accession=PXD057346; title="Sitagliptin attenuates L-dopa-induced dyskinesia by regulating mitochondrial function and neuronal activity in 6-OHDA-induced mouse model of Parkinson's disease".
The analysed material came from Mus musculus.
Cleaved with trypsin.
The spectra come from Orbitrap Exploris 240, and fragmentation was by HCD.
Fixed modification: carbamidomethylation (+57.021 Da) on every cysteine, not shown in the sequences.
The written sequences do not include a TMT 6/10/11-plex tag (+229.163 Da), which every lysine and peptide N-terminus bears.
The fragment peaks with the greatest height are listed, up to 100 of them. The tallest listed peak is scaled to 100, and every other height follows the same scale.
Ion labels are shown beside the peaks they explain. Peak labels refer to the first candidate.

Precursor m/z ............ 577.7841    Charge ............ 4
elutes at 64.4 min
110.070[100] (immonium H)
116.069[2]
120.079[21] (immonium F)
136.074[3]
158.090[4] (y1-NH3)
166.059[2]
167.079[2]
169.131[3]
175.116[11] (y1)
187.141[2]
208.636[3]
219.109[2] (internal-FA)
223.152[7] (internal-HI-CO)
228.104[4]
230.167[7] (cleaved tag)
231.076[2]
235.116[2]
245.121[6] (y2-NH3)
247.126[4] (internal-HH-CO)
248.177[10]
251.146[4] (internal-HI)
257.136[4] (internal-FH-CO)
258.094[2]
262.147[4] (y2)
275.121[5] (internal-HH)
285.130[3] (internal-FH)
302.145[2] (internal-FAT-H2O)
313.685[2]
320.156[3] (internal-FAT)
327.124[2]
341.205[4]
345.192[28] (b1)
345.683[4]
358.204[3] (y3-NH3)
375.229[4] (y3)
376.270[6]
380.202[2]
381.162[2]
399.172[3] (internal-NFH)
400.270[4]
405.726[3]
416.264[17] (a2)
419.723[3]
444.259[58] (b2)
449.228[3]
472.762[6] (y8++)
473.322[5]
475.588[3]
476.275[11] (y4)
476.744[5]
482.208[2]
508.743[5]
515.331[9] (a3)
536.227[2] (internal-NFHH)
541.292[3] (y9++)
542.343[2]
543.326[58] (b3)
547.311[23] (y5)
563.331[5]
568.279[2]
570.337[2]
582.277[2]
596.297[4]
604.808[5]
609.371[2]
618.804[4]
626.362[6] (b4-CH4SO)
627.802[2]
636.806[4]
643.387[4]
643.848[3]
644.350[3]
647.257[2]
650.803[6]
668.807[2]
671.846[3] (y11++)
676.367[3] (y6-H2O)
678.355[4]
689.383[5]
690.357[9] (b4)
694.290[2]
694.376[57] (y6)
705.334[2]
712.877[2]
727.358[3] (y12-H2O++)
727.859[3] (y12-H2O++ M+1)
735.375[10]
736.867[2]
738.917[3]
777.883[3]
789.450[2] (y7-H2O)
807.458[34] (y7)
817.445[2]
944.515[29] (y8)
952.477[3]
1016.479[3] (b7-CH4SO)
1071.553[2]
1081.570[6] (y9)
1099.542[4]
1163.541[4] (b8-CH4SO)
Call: DVVM(ox)M(ox)ENFHHIFATLSR
Probability correct: 0.99
Alternatives: -
Mods: oxidation on M4 and oxidation on M5; Monoisotopic mass: 2307.1343 Da; Precursor error: -11.7 ppm; Intensity explained: 75%; Residues whose order the peaks leave open: M5-E6, N7-F8